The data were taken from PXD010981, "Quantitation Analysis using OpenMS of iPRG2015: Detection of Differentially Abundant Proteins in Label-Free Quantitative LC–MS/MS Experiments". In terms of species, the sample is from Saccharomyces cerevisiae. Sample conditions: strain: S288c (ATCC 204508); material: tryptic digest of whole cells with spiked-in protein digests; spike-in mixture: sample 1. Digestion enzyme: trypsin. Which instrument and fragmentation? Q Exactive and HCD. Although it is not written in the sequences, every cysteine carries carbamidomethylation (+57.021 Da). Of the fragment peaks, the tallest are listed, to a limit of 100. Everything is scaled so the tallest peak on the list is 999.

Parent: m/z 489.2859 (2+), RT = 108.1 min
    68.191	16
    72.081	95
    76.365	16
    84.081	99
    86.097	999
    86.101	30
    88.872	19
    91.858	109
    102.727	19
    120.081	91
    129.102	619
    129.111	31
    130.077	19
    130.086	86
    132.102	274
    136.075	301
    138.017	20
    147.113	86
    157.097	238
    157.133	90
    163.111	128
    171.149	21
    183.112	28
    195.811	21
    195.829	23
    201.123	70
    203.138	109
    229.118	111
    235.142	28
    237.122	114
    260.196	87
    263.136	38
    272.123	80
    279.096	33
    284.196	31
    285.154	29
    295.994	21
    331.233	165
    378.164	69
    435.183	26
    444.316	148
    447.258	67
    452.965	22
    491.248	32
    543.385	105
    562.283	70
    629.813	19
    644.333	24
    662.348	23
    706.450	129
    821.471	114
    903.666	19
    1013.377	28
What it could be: {"(+43.01)-LDYVLALK": 0.90}
Modifications: carbamylation on the N-terminus
Monoisotopic mass: 976.5593 Da
Precursor mass error: -2.1 ppm
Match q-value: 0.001
Measured neutral mass: 976.557 Da
Order not shown by the fragments: none
Fragment assignments:
imm(V)	72.081
imm(K-NH3)	84.081
imm(L/I)	86.097
a1	129.102
y1-NH3	130.086
imm(Y)	136.075
y1	147.113
b1	157.097
YV-CO internal	235.142
y2	260.196
YV internal	263.136
b2	272.123
DY internal	279.096
VLA internal	284.196
y3	331.233
DYV internal	378.164
b3	435.183
y4	444.316
YVLA internal	447.258
DYVL internal	491.248
y5	543.385
y6	706.450
y7	821.471